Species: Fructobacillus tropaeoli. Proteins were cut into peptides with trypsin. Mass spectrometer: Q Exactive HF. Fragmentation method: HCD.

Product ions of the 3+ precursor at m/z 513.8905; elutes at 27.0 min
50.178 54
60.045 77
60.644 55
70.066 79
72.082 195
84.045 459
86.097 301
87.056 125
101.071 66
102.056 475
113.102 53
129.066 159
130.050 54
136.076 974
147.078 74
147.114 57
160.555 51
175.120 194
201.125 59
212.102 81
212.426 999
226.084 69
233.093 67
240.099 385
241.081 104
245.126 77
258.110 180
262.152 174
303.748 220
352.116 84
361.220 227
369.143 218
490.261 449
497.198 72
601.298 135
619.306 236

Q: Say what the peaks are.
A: 175.120 y1+ +R | 262.152 y2+ +S | 361.220 y3+ +V | 490.261 y4+ +E | 619.306 y5+ +E | 258.110 b2+ +EQ | 245.126 y2-NH3+ | 601.298 y5-H2O+ | 240.099 b2-H2O+ | 241.081 b2-NH3+ | 369.143 b3-H2O+ | 497.198 b4-H2O+ | 102.056 a1+ | 60.045 S immonium | 72.082 V immonium | 84.045 E-H2O immonium | 87.056 N immonium | 101.071 Q immonium | 136.076 Y immonium

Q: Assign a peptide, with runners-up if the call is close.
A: EQEQENYEEVSR (99%)

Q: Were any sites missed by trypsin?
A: It has none.

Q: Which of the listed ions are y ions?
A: y1, y2, y3, y4 and y5.

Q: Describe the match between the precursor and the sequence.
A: The theoretical m/z is 513.8901, which gives an error of +0.8 ppm.

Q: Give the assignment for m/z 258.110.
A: Identity of m/z 258.110: b2+ - the first 2 residues (EQ), charge 1+.